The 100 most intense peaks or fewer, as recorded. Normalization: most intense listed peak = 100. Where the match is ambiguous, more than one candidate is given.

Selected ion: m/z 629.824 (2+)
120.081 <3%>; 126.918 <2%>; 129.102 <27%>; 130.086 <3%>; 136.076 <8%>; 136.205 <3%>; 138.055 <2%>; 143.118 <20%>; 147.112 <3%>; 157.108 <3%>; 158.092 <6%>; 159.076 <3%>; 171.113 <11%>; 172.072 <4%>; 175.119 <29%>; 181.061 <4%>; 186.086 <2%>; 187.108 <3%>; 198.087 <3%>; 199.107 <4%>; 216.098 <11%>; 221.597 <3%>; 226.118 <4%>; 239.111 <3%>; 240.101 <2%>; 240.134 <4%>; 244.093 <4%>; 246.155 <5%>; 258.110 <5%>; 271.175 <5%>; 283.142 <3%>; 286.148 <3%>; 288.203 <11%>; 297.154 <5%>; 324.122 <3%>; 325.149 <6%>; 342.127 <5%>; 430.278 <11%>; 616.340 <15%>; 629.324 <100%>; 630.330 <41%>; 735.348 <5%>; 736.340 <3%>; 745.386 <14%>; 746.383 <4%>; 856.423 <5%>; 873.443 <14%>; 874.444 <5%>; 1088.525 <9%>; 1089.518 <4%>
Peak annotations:
mz,ion
175.119,y1
246.155,y2
430.278,y4
616.340,y6
745.386,y7
873.443,y8
1088.525,y10
171.113,b2
157.108,y1-H2O
158.092,y1-NH3
856.423,y8-NH3
240.134,b3-H2O
143.118,a2
187.108,VS internal
198.087,SQ-H2O internal
216.098,SQ internal
258.110,QE internal
746.383,y7 M+1
874.444,y8 M+1
Possible peptides: {"AVSQQEGEALAR": "99%"}
Modified residues: none
Molecular formula: C51H87N17O20
Calculated monoisotopic mass: 1257.6313 Da
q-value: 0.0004
Neutral mass: 1257.633 Da
Residues whose order the peaks leave open: A1-V2, S3-Q4, G7-E8, A9-L10

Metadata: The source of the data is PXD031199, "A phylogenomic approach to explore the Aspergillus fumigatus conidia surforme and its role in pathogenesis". Sample details: material: conidial surface peptides (trypsin shaving); medium: potato dextrose agar. Digest: trypsin. Recorded on Q Exactive HF.